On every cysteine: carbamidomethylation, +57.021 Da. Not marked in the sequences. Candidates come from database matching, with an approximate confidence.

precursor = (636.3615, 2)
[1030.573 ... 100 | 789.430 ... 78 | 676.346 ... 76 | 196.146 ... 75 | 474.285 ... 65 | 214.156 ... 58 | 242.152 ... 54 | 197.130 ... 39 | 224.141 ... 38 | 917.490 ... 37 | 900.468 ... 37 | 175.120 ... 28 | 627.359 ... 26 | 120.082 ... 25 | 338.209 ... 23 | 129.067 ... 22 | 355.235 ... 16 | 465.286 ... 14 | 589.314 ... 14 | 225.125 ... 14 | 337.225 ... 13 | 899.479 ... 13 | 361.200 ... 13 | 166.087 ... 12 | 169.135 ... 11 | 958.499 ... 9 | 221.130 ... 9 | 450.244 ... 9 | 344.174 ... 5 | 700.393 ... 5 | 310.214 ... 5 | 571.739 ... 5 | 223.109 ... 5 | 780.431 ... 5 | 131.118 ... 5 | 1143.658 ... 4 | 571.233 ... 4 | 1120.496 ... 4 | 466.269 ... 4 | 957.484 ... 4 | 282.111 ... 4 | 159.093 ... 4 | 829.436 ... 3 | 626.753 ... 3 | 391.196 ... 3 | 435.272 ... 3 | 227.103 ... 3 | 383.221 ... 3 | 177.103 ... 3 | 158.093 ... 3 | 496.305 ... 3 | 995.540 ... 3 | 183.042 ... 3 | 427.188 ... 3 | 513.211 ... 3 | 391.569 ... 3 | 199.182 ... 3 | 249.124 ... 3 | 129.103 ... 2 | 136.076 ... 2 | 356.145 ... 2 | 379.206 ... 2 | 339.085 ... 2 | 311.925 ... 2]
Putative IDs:
  QILQLSDLWR - 0.99
Formula: C58H94N16O16
Monoisotopic mass: 1270.7034 Da
Error: +4.0 ppm
Matched intensity: 71%
Bonds covered: 9 of 9
Source protein: Uncharacterized protein KIAA2013 (KIAA2013, Q8IYS2)
Residues: 422-431
Residues the ladder does not order: none
Peak annotations: {"y_1-NH3": 158.093, "imm W": 159.093, "y_1": 175.120, "a_2": 214.156, "b_2-H2O": 224.141, "b_2-NH3": 225.125, "b_2": 242.152, "b_3-H2O": 337.225, "b_3-NH3": 338.209, "y_2-NH3": 344.174, "b_3": 355.235, "y_2": 361.200, "y_7-H2O²⁺": 450.244, "b_4-H2O": 465.286, "b_4-NH3": 466.269, "y_3": 474.285, "y_4": 589.314, "p-H2O²⁺": 627.359, "y_5": 676.346, "b_7-H2O": 780.431, "y_6": 789.430, "y_7-H2O": 899.479, "y_7-NH3": 900.468, "y_7": 917.490, "y_8": 1030.573, "y_9": 1143.658}

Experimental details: Species of origin: Homo sapiens. Fragmentation: HCD.